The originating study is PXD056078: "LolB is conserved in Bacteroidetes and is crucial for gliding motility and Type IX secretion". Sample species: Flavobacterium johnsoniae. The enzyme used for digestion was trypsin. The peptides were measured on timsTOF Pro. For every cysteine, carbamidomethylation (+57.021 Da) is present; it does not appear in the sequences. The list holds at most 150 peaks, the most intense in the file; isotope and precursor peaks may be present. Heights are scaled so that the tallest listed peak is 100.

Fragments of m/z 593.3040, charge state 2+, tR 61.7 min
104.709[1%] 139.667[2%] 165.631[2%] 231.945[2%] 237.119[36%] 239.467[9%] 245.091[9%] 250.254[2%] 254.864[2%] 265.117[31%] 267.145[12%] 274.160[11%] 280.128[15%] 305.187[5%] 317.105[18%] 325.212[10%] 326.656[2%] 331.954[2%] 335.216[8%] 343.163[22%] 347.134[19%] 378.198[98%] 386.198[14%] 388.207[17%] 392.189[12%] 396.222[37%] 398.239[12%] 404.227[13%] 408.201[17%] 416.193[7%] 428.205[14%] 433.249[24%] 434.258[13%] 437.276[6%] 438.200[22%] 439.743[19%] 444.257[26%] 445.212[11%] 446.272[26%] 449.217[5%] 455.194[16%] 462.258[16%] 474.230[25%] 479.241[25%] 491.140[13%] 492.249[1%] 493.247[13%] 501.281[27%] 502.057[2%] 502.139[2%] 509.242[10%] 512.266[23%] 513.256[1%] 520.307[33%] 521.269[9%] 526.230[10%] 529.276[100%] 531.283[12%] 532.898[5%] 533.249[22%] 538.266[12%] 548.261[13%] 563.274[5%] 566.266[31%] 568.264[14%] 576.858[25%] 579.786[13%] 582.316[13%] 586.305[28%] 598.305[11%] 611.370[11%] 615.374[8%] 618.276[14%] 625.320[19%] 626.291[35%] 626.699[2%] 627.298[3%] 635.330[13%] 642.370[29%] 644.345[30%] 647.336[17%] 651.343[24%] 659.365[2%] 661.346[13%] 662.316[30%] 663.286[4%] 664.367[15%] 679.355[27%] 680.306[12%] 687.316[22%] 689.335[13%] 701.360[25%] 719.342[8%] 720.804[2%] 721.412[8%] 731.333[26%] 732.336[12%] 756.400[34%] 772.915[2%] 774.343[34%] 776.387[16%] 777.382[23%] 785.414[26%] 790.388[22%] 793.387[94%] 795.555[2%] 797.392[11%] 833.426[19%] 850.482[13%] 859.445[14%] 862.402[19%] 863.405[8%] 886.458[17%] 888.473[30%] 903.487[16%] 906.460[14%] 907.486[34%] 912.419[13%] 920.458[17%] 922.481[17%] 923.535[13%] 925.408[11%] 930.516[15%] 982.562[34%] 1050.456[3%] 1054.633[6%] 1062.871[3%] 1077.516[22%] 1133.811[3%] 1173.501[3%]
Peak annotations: 280.128 is y2 +NF, 265.117 is b2 +TY, 378.198 is b3 +L, 509.242 is b4 +M, 566.266 is b5 +G, 679.355 is b6 +L, 793.387 is b7 +N, 906.460 is b8 +I, 548.261 is b5-H2O, 661.346 is b6-H2O, 888.473 is b8-H2O, 237.119 is a2, 538.266 is a5
Proposed sequence: TYLMGLNINF
Est. probability: 99%
Mods: none
Precursor error: +2.9 ppm
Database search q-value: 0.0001
Taxon: Flavobacterium johnsoniae
Stretches of unproven order: T1-Y2, N9-F10